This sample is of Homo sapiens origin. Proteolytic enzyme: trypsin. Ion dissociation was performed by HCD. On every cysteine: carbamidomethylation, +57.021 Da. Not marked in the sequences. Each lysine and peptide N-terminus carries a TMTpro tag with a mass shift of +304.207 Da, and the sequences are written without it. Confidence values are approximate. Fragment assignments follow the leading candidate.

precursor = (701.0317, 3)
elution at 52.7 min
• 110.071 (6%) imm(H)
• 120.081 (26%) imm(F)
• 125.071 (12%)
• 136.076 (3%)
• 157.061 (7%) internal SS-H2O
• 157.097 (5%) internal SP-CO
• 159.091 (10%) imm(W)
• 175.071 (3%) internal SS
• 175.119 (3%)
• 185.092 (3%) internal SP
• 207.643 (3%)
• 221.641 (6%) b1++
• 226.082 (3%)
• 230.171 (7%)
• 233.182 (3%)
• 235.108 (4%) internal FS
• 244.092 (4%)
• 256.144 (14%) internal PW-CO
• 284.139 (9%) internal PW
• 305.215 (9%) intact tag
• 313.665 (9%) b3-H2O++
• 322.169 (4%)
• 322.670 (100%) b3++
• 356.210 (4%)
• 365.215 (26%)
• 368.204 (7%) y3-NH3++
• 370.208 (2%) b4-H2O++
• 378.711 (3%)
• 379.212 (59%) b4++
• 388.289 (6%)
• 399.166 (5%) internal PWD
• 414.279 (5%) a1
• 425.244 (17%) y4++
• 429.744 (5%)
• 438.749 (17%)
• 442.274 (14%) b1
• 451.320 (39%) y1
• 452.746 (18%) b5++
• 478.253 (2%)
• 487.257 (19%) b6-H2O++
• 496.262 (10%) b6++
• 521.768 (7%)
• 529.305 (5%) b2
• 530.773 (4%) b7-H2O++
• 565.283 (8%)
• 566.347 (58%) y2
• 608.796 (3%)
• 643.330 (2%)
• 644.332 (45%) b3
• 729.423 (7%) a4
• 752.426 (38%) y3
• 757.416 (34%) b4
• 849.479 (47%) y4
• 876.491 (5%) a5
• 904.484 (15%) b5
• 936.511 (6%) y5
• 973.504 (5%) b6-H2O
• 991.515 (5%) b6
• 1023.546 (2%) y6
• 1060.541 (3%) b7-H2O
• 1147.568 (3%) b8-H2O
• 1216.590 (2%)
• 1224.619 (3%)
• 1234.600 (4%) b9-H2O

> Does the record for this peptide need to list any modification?
No.

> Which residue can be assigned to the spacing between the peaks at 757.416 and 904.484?
Here the gap is 147.068, a match for phenylalanine (F) with its residue mass of 147.068.

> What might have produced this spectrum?
HSDLFSSSSPWDK
Confidence: firm, 99%

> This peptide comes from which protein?
WASH complex subunit 2A (WASHC2A, Q641Q2), residues 779 to 791; number of other genes with the same peptide: 1.